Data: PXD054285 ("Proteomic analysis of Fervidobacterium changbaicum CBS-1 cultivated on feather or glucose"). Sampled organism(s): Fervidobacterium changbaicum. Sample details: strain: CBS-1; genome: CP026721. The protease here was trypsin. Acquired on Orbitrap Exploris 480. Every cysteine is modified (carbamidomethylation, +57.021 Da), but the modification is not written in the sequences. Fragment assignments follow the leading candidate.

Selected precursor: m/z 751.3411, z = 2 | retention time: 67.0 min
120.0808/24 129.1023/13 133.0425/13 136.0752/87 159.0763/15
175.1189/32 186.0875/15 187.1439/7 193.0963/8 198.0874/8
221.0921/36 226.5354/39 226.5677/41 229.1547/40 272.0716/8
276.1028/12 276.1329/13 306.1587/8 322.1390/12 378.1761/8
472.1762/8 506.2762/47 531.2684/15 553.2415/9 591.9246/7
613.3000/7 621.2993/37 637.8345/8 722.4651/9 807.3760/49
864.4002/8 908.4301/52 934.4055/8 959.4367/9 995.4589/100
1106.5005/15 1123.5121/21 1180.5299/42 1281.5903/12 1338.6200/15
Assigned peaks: 136.0752 imm(Y) | 159.0763 int GT | 175.1189 y1 | 186.0875 int GQ | 193.0963 a2 | 221.0921 b2 | 306.1587 y2 | 322.1390 b3 | 506.2762 y4 | 621.2993 y5 | 807.3760 y6 | 908.4301 y7 | 995.4589 y8 | 1106.5005 y9-NH3 | 1123.5121 y9 | 1180.5299 y10 | 1281.5903 y11 | 1338.6200 y12
Candidate: YGTGQSTWDSIMR
Match confidence: 0.99
Lower-ranked matches: nothing close
Molecular formula: C64H96N18O22S
Theoretical neutral mass: 1500.6667 Da
Explained intensity: 66%
Cleavages seen: 11 of 12
From protein: Adenosylhomocysteinase (CBS1_00885, A0ABX5QPY3)
Location: 181-193
Precursor neutral mass: 1500.668 Da